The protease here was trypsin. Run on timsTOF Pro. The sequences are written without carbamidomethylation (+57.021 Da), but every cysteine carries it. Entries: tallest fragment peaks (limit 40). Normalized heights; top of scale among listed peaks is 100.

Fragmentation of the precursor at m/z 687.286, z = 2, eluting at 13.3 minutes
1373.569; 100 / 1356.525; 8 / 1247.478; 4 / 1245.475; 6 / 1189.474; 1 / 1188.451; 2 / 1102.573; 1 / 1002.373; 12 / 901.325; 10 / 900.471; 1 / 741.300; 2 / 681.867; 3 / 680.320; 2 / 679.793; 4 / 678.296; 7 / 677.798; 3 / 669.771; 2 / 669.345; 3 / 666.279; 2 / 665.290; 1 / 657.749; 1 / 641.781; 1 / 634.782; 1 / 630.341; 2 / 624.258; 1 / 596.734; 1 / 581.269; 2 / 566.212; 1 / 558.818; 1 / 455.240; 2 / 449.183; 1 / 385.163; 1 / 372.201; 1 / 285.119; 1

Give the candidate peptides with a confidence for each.
KGWTCCYENR [99%]

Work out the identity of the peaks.
372.201 [b3]; 455.240 [b4-H2O]; 581.269 [y4]; 741.300 [y5]; 901.325 [y6]; 1002.373 [y7]; 1188.451 [y8]; 1245.475 [y9]; 1373.569 [prec]

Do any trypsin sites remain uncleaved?
Yes, 1: after K1.

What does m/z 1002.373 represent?
The m/z 1002.373 peak is y7, meaning the last 7 residues (TCCYENR), charge 1+.